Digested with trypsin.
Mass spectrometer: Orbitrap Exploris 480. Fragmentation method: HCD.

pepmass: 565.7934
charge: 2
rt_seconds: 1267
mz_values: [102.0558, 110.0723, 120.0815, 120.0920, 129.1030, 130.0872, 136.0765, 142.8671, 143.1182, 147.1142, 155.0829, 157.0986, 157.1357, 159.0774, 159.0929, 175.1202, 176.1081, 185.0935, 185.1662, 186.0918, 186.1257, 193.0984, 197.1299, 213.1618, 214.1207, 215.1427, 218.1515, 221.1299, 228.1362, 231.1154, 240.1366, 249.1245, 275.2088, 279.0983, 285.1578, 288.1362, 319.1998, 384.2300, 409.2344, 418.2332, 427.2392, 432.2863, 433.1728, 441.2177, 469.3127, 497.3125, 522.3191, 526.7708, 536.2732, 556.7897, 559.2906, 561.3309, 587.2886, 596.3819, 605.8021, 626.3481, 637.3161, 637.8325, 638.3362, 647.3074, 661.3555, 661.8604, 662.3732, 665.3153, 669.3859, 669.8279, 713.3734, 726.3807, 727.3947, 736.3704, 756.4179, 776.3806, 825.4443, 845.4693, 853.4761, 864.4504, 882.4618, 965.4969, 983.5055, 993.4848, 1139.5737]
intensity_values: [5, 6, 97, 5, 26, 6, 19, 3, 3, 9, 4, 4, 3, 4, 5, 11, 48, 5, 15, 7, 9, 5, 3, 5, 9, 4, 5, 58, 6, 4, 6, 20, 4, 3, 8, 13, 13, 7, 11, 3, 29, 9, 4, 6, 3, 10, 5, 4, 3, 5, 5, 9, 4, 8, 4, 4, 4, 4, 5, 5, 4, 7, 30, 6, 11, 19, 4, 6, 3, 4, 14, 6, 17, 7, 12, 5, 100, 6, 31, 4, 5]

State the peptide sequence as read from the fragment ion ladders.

The precursor ion at m/z 565.7934 carries charge 2+, so its neutral mass is 1129.572 Da.

y ions in order from the C-terminus, measured from water plus a proton (19.018):
y1 147.1142: +128.0964 = K
y2 218.1515: +71.0373 = A
y3 319.1998: +101.0483 = T
y4 432.2863: +113.0865 = L/I
y5 561.3309: +129.0446 = E
y6 662.3732: +101.0423 = T
y7 825.4443: +163.0711 = Y
y8 882.4618: +57.0175 = G
y9 983.5055: +101.0437 = T
Gap from the last y ion to MH+: 147.07 = F

Matched to FTGYTELTAK, 1129.566 Da calc. These steps cannot tell L from I.

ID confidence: almost certain
Assignments:
147.1142 → y1
218.1515 → y2
319.1998 → y3
432.2863 → y4
561.3309 → y5
662.3732 → y6
825.4443 → y7
882.4618 → y8
983.5055 → y9
249.1245 → b2
129.1030 → y1-H2O
130.0872 → y1-NH3
864.4504 → y8-H2O
965.4969 → y9-H2O
231.1154 → b2-H2O
288.1362 → b3-H2O
221.1299 → a2
556.7897 → p-H2O^2
159.0774 → internal TG
197.1299 → internal LT-H2O
215.1427 → internal LT
102.0558 → Imm-E
120.0815 → Imm-F
136.0765 → Imm-Y
Probable co-eluting peptide: YDPSFLPHR/2 at m/z 566.29, with y1 175.1202, b2 279.0983, y3 409.2344, y4 522.3191, y5 669.3859, y6 756.4179, y7 853.4761